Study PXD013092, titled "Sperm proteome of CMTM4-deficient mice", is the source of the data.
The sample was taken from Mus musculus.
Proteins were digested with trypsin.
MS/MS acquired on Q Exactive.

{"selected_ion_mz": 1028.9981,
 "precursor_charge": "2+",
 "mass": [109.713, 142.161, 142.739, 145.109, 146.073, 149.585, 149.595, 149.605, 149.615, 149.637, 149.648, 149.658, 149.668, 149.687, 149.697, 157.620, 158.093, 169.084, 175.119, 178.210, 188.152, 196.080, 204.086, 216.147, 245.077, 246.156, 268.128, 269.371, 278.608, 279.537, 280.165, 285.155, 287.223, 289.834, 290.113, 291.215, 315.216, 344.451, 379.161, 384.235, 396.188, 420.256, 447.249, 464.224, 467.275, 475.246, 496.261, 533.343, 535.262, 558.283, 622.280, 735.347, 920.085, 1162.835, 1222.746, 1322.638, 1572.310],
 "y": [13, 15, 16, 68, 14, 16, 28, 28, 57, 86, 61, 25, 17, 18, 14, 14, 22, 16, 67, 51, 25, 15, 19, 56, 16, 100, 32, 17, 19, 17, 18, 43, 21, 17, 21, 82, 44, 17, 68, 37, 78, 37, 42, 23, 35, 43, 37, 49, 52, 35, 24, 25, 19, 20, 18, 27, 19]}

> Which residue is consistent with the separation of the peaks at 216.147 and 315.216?
Difference 99.069, in line with valine (V) (residue mass 99.068).

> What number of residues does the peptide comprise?
17 residues long.

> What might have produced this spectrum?
(itraq4)-AVC(cam)M(ox)LSNTTAIAEAW(diox)AR
P(correct): 90%

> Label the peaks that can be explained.
175.119	y_1
246.156	y_2
464.224	y_3
535.262	y_4
735.347	y_6
216.147	b_1
315.216	b_2
475.246	b_3
622.280	b_4
158.093	y_1-NH3
558.283	b_4-CH4SO
188.152	a_1
287.223	a_2
447.249	a_3
145.109	intact tag

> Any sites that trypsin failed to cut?
Zero.